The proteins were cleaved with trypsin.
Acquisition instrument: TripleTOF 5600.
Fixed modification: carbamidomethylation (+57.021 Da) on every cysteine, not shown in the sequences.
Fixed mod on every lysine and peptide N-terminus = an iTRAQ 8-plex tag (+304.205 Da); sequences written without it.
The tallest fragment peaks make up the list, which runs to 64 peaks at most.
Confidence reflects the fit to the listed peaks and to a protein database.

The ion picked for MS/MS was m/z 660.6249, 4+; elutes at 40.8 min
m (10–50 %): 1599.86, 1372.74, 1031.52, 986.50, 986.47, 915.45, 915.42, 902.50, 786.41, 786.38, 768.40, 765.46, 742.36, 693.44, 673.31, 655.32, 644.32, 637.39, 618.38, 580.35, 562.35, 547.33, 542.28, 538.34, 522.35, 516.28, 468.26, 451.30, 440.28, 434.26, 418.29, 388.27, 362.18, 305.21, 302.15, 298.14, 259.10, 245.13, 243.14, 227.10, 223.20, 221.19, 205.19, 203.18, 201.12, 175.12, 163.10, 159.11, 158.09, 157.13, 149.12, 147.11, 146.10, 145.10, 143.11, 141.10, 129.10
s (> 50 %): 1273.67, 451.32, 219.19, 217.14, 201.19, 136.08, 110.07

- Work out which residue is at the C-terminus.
  Lysine, written K.

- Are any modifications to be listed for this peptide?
  The answer is no.

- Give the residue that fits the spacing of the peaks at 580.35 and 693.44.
  Observed 113.09, residue mass 113.08, matched to leucine or isoleucine (L/I).

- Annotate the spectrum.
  {"451.32": "y1", "580.35": "y2", "693.44": "y3", "765.46": "b4", "902.50": "b5", "516.28": "b6++", "1273.67": "b8", "1372.74": "b9", "1599.86": "b12", "562.35": "y2-H2O", "440.28": "a1", "110.07": "imm H", "136.08": "imm Y", "305.21": "intact tag"}

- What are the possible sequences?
  YPTVHEIEVIGGYLALEK
Match confidence: 99%

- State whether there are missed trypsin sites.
  None present.